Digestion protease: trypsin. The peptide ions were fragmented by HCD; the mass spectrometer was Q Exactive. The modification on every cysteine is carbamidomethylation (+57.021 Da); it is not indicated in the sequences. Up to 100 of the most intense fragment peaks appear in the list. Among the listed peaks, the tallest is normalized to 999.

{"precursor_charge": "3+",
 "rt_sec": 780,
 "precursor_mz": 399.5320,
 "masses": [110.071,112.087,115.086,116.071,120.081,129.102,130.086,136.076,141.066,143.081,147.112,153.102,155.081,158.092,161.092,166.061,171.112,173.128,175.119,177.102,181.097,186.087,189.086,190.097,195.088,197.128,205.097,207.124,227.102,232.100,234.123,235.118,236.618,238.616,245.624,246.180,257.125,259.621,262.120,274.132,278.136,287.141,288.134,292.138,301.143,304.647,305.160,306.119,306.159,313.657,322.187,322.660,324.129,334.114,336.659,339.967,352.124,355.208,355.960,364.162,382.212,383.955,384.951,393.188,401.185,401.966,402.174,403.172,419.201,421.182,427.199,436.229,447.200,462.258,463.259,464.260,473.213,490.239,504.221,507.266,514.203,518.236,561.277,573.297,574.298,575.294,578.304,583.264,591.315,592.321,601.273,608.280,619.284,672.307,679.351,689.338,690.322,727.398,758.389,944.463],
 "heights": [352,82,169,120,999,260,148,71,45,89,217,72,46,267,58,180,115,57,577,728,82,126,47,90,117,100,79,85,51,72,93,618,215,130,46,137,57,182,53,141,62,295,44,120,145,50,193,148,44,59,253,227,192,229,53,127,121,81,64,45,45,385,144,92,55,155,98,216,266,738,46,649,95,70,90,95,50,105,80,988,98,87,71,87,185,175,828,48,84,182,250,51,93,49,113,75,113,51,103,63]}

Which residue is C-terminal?
Arginine (R)

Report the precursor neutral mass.
Computed: 1195.574 Da. Method: (m/z − 1.00728) × 3.

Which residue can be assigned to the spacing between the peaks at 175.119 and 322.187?
The spacing of 147.068 matches phenylalanine (F), whose residue mass is 147.068.

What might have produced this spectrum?
* PHGEPTAANFR: 90%

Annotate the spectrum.
110.071 [H immonium], 112.087 [R-NH3 immonium], 115.086 [internal AA-CO], 120.081 [F immonium], 143.081 [internal AA], 158.092 [y_1-NH3], 175.119 [y_1], 186.087 [internal AN], 195.088 [internal HG], 207.124 [a_2], 227.102 [internal EP], 234.123 [internal NF-CO], 235.118 [b_2], 245.624 [y_4-NH3++], 257.125 [internal AAN], 259.621 [b_5++], 262.120 [internal NF], 274.132 [b_3-H2O], 292.138 [b_3], 301.143 [b_6-H2O++], 305.160 [y_2-NH3], 306.119 [internal HGE-H2O], 322.187 [y_2], 324.129 [internal HGE], 336.659 [b_7-H2O++], 393.188 [a_4], 403.172 [b_4-H2O], 419.201 [y_3-NH3], 421.182 [b_4], 436.229 [y_3], 490.239 [y_4-NH3], 507.266 [y_4], 518.236 [b_5], 561.277 [y_5-NH3], 578.304 [y_5], 601.273 [b_6-H2O], 619.284 [b_6], 672.307 [b_7-H2O], 679.351 [y_6], 690.322 [b_7], 758.389 [y_7-H2O], 944.463 [y_9-H2O]